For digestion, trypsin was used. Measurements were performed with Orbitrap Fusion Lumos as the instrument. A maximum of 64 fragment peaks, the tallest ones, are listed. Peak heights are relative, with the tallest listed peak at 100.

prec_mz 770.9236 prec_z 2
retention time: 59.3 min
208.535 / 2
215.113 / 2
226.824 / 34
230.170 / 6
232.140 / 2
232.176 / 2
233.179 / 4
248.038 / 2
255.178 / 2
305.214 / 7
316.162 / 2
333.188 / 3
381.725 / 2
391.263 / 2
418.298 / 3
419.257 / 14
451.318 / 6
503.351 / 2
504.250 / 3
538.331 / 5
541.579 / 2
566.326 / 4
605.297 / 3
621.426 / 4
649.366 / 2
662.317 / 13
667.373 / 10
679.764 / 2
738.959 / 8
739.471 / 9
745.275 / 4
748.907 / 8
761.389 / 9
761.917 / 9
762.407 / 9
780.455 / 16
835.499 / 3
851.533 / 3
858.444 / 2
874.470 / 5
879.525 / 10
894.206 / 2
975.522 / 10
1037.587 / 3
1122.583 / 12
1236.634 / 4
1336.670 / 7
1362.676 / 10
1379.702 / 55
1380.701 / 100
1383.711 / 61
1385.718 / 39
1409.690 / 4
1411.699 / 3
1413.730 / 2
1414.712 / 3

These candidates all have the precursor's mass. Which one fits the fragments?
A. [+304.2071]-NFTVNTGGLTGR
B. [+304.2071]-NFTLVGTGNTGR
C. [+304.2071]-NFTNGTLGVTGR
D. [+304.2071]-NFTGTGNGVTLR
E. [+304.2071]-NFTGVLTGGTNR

It is B, [+304.2071]-NFTLVGTGNTGR.

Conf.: firm, 99%
Fragment matches: 232.140 (y2), 333.188 (y3), 504.250 (y5), 605.297 (y6), 662.317 (y7), 761.389 (y8), 874.470 (y9), 975.522 (y10), 1122.583 (y11), 419.257 (b1), 566.326 (b2), 667.373 (b3), 780.455 (b4), 879.525 (b5), 1037.587 (b7), 215.113 (y2-NH3), 316.162 (y3-NH3), 649.366 (b3-H2O), 391.263 (a1), 538.331 (a2), 851.533 (a5), 761.917 (precursor-H2O++), 762.407 (precursor-NH3++), 305.214 (intact tag)